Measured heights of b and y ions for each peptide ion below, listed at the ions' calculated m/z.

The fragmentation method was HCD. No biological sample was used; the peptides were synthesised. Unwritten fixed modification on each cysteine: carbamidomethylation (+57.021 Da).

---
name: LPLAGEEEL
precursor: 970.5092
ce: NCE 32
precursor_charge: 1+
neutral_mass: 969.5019
peaks:
  132.102: 6  # y1
  211.144: 100  # b2
  261.145: 5  # y2
  324.228: 54  # b3
  390.187: 7  # y3
  395.265: 68  # b4
  452.287: 22  # b5
  519.230: 4  # y4
  576.251: 5  # y5
  581.329: 55  # b6
  647.288: 19  # y6
  710.372: 52  # b7
  760.372: 7  # y7
  839.415: 65  # b8
  857.425: 75  # y8

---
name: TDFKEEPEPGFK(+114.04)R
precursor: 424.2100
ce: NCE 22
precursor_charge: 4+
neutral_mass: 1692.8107
peaks:
  175.119: 3  # y1
  209.132: 1  # y2^2
  217.082: 20  # b2
  240.138: 4  # y5^3
  282.666: 2  # y3^2
  315.503: 5  # y7^3
  359.703: 100  # y5^2
  364.150: 1  # b3
  375.669: 5  # b6^2
  417.257: 8  # y2
  472.751: 10  # y7^2
  488.717: 12  # b8^2
  493.253: 17  # y11^3
  531.595: 8  # y12^3
  537.272: 1  # y8^2
  564.325: 11  # y3
  565.754: 3  # b10^2
  621.347: 13  # y4
  718.399: 28  # y5
  750.330: 13  # b6
  760.357: 12  # b12^2
  847.442: 1  # y6
  976.426: 5  # b8

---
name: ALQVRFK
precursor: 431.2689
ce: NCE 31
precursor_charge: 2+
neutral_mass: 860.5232
peaks:
  147.113: 16  # y1
  185.128: 20  # b2
  275.179: 2  # y4^2
  294.181: 6  # y2
  313.187: 5  # b3
  339.208: 12  # y5^2
  395.750: 25  # y6^2
  450.282: 13  # y3
  549.351: 45  # y4
  568.357: 4  # b5
  677.409: 100  # y5
  715.425: 2  # b6
  790.493: 6  # y6

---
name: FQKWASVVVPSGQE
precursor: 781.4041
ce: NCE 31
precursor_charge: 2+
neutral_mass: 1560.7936
peaks:
  148.060: 5  # y1
  276.134: 6  # b2
  333.140: 5  # y3
  404.229: 3  # b3
  420.173: 4  # y4
  517.225: 100  # y5
  590.309: 4  # b4
  616.294: 19  # y6
  661.346: 5  # b5
  748.378: 3  # b6
  847.446: 7  # b7
  946.515: 10  # b8
  1045.583: 13  # b9
  1286.674: 2  # y12

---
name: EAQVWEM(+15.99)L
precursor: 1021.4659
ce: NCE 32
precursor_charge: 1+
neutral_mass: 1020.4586
peaks:
  201.087: 3  # b2
  279.137: 73  # y2
  329.146: 100  # b3
  408.180: 17  # y3
  428.214: 34  # b4
  594.259: 27  # y4
  614.293: 26  # b5
  693.328: 5  # y5
  743.336: 22  # b6

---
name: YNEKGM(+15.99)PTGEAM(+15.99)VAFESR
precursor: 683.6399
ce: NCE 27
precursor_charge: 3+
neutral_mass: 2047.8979
peaks:
  175.119: 6  # y1
  262.151: 21  # y2
  391.194: 15  # y3
  428.205: 9  # y7^2
  463.724: 7  # y8^2
  469.208: 7  # b8^2
  535.251: 11  # b4
  538.262: 45  # y4
  562.240: 10  # b10^2
  592.273: 4  # b5
  597.758: 11  # b11^2
  607.280: 6  # y11^2
  609.299: 100  # y5
  655.806: 38  # y12^2
  671.276: 14  # b12^2
  708.367: 63  # y6
  720.810: 4  # b13^2
  739.308: 32  # b6
  855.403: 35  # y7
  926.440: 26  # y8
  937.408: 9  # b8
  994.430: 5  # b9
  1055.483: 7  # y9
  1112.504: 25  # y10
  1123.472: 10  # b10
  1194.510: 6  # b11
  1213.552: 3  # y11
  1341.545: 4  # b12

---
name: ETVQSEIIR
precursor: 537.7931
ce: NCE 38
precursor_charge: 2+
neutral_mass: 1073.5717
peaks:
  175.119: 89  # y1
  231.098: 30  # b2
  288.203: 35  # y2
  330.166: 14  # b3
  401.287: 38  # y3
  458.225: 5  # b4
  530.330: 23  # y4
  617.362: 100  # y5
  745.420: 54  # y6
  844.489: 15  # y7
  945.536: 1  # y8

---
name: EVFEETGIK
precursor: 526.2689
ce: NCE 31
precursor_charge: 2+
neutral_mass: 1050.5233
peaks:
  147.113: 13  # y1
  229.118: 15  # b2
  260.197: 4  # y2
  317.218: 13  # y3
  412.213: 24  # y7^2
  418.266: 25  # y4
  547.309: 50  # y5
  676.351: 64  # y6
  823.420: 100  # y7
  922.488: 3  # y8

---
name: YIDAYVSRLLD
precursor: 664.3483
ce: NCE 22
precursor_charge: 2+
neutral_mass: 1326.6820
peaks:
  247.129: 17  # y2
  277.155: 36  # b2
  360.213: 4  # y3
  392.182: 19  # b3
  463.219: 20  # b4
  484.745: 20  # b8^2
  516.314: 9  # y4
  541.287: 31  # b9^2
  582.817: 2  # y10^2
  597.830: 30  # b10^2
  603.346: 31  # y5
  626.282: 14  # b5
  702.414: 44  # y6
  725.350: 8  # b6
  812.383: 3  # b7
  865.478: 37  # y7
  936.515: 18  # y8
  968.484: 13  # b8
  1051.542: 100  # y9
  1081.568: 40  # b9
  1164.626: 3  # y10
  1194.652: 2  # b10

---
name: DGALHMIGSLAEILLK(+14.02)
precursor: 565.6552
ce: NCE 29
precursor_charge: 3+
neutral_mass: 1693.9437
peaks:
  161.128: 9  # y1
  173.056: 3  # b2
  274.213: 9  # y2
  350.734: 2  # y6^2
  387.297: 20  # y3
  441.711: 3  # b9^2
  494.236: 5  # b5
  500.381: 32  # y4
  625.276: 15  # b6
  629.423: 59  # y5
  700.460: 100  # y6
  738.360: 14  # b7
  795.382: 13  # b8
  813.544: 8  # y7
  882.414: 31  # b9
  957.598: 12  # y9
  995.498: 4  # b10
  1066.535: 4  # b11
  1195.578: 4  # b12